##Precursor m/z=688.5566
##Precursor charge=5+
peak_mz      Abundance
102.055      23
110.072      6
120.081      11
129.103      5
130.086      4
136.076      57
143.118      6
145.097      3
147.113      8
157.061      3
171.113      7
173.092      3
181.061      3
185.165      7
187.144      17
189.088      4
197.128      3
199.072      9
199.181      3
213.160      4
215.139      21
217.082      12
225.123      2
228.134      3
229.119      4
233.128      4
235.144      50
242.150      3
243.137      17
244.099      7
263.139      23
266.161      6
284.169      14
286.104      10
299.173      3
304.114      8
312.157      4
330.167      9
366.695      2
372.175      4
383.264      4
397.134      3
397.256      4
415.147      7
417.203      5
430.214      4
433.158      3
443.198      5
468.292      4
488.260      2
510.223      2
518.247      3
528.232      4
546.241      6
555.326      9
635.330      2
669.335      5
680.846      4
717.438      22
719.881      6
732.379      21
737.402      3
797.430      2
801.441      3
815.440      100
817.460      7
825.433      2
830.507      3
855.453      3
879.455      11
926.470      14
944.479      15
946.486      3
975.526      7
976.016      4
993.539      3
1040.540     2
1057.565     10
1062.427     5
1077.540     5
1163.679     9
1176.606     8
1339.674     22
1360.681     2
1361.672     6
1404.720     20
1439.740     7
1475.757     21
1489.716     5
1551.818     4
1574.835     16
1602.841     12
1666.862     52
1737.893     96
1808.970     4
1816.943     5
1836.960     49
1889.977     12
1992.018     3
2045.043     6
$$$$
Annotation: 147.113 is y1; 284.169 is y2; 397.256 is y3; 468.292 is y4; 555.326 is y5; 815.440 is y7; 944.479 is y8; 1057.565 is y9; 1360.681 is y12; 680.846 is y12(2+); 1489.716 is y13; 1176.606 is y21(2+); 1439.740 is y25(2+); 263.139 is b2; 1339.674 is b11; 719.881 is b12(2+); 1551.818 is b13; 1666.862 is b14; 1737.893 is b15; 1836.960 is b16; 975.526 is b17(2+); 129.103 is y1-18; 130.086 is y1-17; 266.161 is y2-18; 797.430 is y7-18; 926.470 is y8-18; 1040.540 is y9-17; 235.144 is a2; 1808.970 is a16; 143.118 is int(AV-28); 171.113 is int(AV); 185.165 is int(VL-28); 189.088 is int(ES-28); 199.072 is int(ES-18); 213.160 is int(VL); 217.082 is int(ES); 228.134 is int(LN); 229.119 is int(ID); 242.150 is int(QI); 286.104 is int(ESS-18); 299.173 is int(LNA); 304.114 is int(ESS); 312.157 is int(LES-18); 330.167 is int(LES); 372.175 is int(ELE); 433.158 is int(ESSE); 669.335 is int(PYSALH); 102.055 is E immonium; 110.072 is H immonium; 136.076 is Y immonium
Best candidate: YVLNAEQIRHDVIDAVLESSELEPYSALHK (almost certain)
Modifications: none
Cleavages seen: 19 of 29
Source protein: Glycine--tRNA ligase beta subunit (glyS, P54381)
Taxon: Bacillus subtilis
Stretches of unproven order: Y1-V2, L3-A5, E6-R9, H10-D11, S19-E21, P24-Y25

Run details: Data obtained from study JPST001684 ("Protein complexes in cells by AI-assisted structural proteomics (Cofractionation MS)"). Species of origin: Bacillus subtilis subsp. subtilis str. 168. Sample details: strain: 168. The sample was digested using trypsin. MS instrument: Q Exactive.